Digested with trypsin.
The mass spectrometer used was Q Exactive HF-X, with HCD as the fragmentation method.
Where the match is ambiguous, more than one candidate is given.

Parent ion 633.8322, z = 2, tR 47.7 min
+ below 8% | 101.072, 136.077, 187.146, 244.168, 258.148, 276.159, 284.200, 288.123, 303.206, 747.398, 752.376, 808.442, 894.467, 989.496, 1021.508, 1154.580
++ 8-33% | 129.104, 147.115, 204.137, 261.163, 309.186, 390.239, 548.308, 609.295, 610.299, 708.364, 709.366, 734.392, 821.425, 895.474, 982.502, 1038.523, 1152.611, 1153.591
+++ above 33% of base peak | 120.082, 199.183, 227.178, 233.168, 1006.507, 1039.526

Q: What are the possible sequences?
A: LFGQSWSASVGK
Certainty: 90%
Runners-up: none found

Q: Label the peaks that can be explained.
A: immonium Q = 101.07, immonium F = 120.08, y1-H2O = 129.10, y1 = 147.12, y2 = 204.14, a2 = 233.17, int ASV = 258.15, b2 = 261.16, y3 = 303.21, y4 = 390.24, y6 = 548.31, y7 = 734.39, y8 = 821.43, y10 = 1006.51
Further peaks fit a co-eluting peptide: ILGSSVVGFEEK/2 at m/z 632.85, with b2 = 227.18, y2 = 276.16, b3 = 284.20, y5 = 609.30, y6 = 708.36, y8 = 894.47, y10 = 1038.52